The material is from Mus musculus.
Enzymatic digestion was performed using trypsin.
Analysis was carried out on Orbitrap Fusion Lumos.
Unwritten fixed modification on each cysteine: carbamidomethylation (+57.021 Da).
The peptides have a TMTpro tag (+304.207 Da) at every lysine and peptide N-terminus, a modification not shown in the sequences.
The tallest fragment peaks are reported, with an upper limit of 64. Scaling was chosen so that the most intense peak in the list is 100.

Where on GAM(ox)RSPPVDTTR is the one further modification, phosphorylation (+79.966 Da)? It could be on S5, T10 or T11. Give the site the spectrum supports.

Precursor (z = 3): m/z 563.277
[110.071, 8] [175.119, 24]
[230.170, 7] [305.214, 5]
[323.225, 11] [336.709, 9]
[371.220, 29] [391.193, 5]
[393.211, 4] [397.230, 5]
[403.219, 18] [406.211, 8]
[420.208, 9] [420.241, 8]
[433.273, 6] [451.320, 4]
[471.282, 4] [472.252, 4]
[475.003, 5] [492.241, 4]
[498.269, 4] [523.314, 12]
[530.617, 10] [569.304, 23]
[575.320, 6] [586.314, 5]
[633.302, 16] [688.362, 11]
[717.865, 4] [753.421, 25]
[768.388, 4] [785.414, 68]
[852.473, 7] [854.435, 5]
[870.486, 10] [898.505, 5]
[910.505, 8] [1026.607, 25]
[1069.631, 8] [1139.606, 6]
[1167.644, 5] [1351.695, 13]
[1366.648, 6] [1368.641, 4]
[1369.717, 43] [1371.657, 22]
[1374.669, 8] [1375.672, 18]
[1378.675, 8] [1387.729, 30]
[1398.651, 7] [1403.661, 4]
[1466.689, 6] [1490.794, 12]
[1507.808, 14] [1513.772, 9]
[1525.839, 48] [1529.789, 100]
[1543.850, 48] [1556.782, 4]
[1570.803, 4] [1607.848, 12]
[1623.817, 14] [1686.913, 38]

The modification is located at S5, i.e. GAM(ox)RS(ph)PPVDTTR. A modification at S5 accounts for y4 at 492.241, y6 at 688.362 and y7 at 785.414, whereas one at T10 does not. Ion(s) y4 at 492.241, y6 at 688.362 and y7 at 785.414: match for S5, no match for T11.

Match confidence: high, 99%
Fragment annotation: 175.119: y1, 492.241: y4, 688.362: y6, 785.414: y7, 393.211: y7^2, 433.273: b2, 768.388: y7-17, 854.435: y8-98, 403.219: b5-98^2, 530.617: p-98^3, 305.214: whole tag